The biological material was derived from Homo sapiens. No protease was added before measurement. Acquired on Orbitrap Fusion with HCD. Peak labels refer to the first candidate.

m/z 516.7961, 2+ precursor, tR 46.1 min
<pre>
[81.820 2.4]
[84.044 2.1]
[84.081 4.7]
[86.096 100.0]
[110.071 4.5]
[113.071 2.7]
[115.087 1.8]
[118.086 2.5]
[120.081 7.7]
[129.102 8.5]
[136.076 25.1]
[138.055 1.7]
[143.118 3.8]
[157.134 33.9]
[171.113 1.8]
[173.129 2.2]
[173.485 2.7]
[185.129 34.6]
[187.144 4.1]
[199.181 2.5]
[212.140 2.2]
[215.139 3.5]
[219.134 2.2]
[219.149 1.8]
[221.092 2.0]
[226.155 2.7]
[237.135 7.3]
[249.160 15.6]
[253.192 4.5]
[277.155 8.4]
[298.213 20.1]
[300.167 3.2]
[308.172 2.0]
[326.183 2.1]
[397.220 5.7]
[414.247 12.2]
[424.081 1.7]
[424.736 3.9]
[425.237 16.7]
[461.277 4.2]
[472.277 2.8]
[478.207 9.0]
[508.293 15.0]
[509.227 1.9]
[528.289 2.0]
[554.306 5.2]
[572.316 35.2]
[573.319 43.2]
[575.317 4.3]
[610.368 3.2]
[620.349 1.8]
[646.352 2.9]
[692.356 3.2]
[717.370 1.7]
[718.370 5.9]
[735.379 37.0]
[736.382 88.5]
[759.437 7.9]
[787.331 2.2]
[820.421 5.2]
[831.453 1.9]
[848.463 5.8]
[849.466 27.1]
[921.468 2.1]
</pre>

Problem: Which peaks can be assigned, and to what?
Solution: y4 at 414.25, y6 +GT at 572.32, y7 +Y at 735.38, y8 +I at 848.46, y8^2 at 424.74, b2 +AL at 185.13, b3 +I at 298.21, b4 +Y at 461.28, b9^2 at 472.28, y3-NH3 at 300.17, y4-NH3 at 397.22, y6-H2O at 554.31, y7-H2O at 717.37, a2 at 157.13, internal YG at 221.09, internal IY-CO at 249.16, internal IY at 277.16, imm L/I at 86.10, imm Y at 136.08

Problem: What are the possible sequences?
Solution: ALIYGTPRAA
Reliability: 99%

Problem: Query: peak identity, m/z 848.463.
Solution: The peak at m/z 848.463 belongs to y8, i.e. the last 8 residues (IYGTPRAA), charge 1+.

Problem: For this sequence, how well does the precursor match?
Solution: The computed m/z is 516.7955; the error is therefore +1.2 ppm.